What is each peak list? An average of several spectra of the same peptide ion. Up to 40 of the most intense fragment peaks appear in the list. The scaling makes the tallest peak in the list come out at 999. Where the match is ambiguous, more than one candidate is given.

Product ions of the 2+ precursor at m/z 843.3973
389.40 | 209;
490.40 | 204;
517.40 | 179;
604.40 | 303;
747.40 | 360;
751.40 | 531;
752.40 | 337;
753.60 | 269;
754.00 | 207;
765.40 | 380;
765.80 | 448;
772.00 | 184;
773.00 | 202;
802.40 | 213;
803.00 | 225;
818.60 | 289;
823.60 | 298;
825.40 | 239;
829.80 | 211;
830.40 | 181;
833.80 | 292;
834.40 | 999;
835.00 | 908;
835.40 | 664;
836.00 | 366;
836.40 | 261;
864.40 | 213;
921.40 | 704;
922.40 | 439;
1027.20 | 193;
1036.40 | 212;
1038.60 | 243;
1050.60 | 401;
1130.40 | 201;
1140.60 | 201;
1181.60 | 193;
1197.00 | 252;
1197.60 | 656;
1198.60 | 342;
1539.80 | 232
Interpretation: AAQSMFEGLM(+15.99)NTLEK
Match confidence: very strong
Lower-ranked matches: none
Formula: C71H116N18O25S2; Calculated mass: 1684.7800 Da; Matched intensity: 47%; Bond coverage: 9 of 14; Order not fixed by the main ion series: A1-M5, L13-E14
Annotated peaks:
389.40 | 209 "y3";
490.40 | 204 "y4";
517.40 | 179 "?";
604.40 | 303 "y5";
747.40 | 360 "b7-H2O";
751.40 | 531 "y6";
752.40 | 337 "y6+i";
753.60 | 269 "?";
754.00 | 207 "?";
765.40 | 380 "b7";
765.80 | 448 "?";
772.00 | 184 "?";
773.00 | 202 "?";
802.40 | 213 "?";
803.00 | 225 "?";
818.60 | 289 "?";
823.60 | 298 "?";
825.40 | 239 "?";
829.80 | 211 "?";
830.40 | 181 "?";
833.80 | 292 "?";
834.40 | 999 "p-H2O^2";
835.00 | 908 "?";
835.40 | 664 "?";
836.00 | 366 "?";
836.40 | 261 "?";
864.40 | 213 "y7";
921.40 | 704 "y8";
922.40 | 439 "y8+i";
1027.20 | 193 "?";
1036.40 | 212 "?";
1038.60 | 243 "?";
1050.60 | 401 "y9";
1130.40 | 201 "?";
1140.60 | 201 "?";
1181.60 | 193 "?";
1197.00 | 252 "?";
1197.60 | 656 "y10";
1198.60 | 342 "y10+i";
1539.80 | 232 "b14"

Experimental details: Species of origin: Danio rerio. Acquired with CID fragmentation. Expect fragment mass errors of up to 0.5 m/z.